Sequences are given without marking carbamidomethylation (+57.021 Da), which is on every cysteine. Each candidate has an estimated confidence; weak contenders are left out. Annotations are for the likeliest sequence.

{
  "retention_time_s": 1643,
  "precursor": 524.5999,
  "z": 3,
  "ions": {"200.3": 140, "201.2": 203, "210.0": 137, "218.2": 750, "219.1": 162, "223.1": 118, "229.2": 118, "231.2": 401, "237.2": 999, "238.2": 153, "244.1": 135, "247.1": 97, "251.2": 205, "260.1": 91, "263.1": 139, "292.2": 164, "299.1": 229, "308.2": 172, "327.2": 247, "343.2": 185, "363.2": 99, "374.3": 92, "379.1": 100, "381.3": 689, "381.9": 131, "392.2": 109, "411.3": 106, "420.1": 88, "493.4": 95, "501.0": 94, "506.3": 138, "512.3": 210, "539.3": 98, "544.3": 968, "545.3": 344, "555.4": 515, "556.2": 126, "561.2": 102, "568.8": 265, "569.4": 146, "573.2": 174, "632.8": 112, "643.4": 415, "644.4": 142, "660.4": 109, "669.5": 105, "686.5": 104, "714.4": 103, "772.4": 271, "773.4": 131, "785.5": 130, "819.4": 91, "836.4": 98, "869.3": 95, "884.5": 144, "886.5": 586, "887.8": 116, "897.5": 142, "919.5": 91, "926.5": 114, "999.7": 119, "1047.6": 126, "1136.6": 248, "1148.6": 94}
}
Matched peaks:
- 218.2: y2 +AK
- 381.3: y3 +Y
- 544.3: y4 +Y
- 643.4: y5 +V
- 772.4: y6 +E
- 886.5: y7 +N
- 1136.6: y9 +HI
- 568.8: y9²⁺
- 632.8: y10²⁺ +K
- 714.4: y11²⁺ +Y
- 308.2: b2 +(+43.01)-TY
- 686.5: b5 +KHI
- 201.2: y2-NH3
- 363.2: y3-H2O
- 555.4: b4-H2O
- 545.3: y4 isotope
- 644.4: y5 isotope
- 773.4: y6 isotope
Best match: (+43.01)-TYKHINEVYYAK - highly likely, 85%
Modified residues: carbamylation on the N-terminus
Calculated monoisotopic mass: 1570.7780 Da
Explained intensity: 46%
Backbone bonds with an ion: 9 of 11
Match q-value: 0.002
Neutral mass: 1570.778 Da

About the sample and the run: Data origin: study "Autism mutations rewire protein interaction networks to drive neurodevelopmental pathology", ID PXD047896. Material from Homo sapiens was analysed. Sample conditions: method: Orbitrap Fusion Lumos, label-free. Cleaved with trypsin. Precursors were fragmented using HCD. Fragments were measured at unit resolution, so match them within 0.5 m/z.